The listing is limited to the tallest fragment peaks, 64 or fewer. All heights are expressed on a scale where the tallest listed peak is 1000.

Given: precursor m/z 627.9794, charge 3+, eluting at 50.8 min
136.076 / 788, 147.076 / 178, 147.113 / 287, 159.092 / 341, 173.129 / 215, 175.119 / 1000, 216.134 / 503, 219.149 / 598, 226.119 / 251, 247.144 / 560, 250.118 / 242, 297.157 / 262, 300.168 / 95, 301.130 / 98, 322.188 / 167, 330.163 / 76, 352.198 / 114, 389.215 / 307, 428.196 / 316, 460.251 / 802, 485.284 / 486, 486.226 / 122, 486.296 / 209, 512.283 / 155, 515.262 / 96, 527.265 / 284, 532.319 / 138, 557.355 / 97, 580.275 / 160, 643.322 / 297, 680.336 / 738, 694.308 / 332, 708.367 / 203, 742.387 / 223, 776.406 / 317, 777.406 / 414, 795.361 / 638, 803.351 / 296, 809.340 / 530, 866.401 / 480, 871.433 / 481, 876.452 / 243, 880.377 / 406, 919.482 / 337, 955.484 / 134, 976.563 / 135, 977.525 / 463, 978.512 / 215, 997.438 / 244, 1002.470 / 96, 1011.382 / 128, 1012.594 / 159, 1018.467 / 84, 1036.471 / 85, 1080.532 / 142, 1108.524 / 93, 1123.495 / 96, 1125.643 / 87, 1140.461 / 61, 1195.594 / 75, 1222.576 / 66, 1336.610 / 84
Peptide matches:
1. VFIWNNMTSQETGKAR	0.90
Mods: none | Elemental formula: C82H128N24O25S | Theoretical neutral mass: 1880.9203 Da | Cleavages seen: 7 of 15 | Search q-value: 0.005 | Neutral mass: 1880.916 Da | Residues whose order the peaks leave open: V1-F2, I3-W4, M7-T8, S9-E11, T12-A15
Labelled peaks: 175.119: y1; 532.319: y5; 876.452: y8; 1108.524: y10; 1222.576: y11; 1336.610: y12; 247.144: b2; 643.322: b5-NH3; 219.149: a2; 159.092: immonium W
Looks chimeric with: SKPGAAMVEM(+15.99)ADGYAVDR, charge 3, m/z 628.63; its peaks: 216.134: b2; 389.215: y3; 460.251: y4; 512.283: b6; 680.336: y6; 742.387: b8; 795.361: y7; 866.401: y8; 871.433: b9; 1018.467: b10

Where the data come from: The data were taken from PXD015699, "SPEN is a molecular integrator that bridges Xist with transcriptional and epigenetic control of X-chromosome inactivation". The biological material was derived from Mus musculus. Digestion was done with trypsin. Precursors were fragmented using HCD; instrument: Q Exactive HF-X.